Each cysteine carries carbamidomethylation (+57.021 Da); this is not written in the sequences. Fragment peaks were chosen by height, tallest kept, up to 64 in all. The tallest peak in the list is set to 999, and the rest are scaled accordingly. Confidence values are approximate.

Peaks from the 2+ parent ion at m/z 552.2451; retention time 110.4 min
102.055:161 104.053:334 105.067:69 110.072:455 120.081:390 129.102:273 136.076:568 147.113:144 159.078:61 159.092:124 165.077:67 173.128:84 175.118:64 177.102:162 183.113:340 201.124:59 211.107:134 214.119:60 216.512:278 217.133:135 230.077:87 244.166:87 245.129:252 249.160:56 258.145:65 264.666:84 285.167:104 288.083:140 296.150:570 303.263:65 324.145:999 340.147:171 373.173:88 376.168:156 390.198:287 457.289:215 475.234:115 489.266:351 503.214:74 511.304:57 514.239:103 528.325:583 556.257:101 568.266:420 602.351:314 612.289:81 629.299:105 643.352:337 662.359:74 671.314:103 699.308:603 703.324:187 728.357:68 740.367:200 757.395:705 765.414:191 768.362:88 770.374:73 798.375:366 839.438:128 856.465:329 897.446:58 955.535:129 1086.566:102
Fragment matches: 175.118: y1; 556.257: y4; 703.324: y5; 288.083: b3; 104.053: imm M; 120.081: imm F; 136.076: imm Y
Best hit: DGDLFMSYR - probable, 90%
PTMs: none | Formula: C48H70N12O16S | Theoretical neutral mass: 1102.4753 Da | Intensity explained: 13% | Backbone bonds with an ion: 4 of 8 | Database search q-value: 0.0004 | From protein: Cytosolic purine 5'-nucleotidase (NT5C2, P49902) | Protein positions: 187-195 | Species: Homo sapiens
Another precursor seems to contribute: HWPFMVVNDAGRPK (3+), giving 147.113: y1; 244.166: y2; 324.145: b2; 457.289: y4; 528.325: y5; 568.266: b4; 643.352: y6; 699.308: b5; 757.395: y7; 798.375: b6; 856.465: y8; 897.446: b7; 955.535: y9; 1086.566: y10

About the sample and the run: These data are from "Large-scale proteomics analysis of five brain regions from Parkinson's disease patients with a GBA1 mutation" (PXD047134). The sample is from Homo sapiens. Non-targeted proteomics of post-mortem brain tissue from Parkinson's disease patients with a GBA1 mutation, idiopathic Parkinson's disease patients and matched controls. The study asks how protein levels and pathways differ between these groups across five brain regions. Sample details: material: brain tissue; clinical group: idiopathic Parkinson's disease. The digesting enzyme was trypsin. Acquisition details: instrument Q Exactive HF, fragmentation HCD.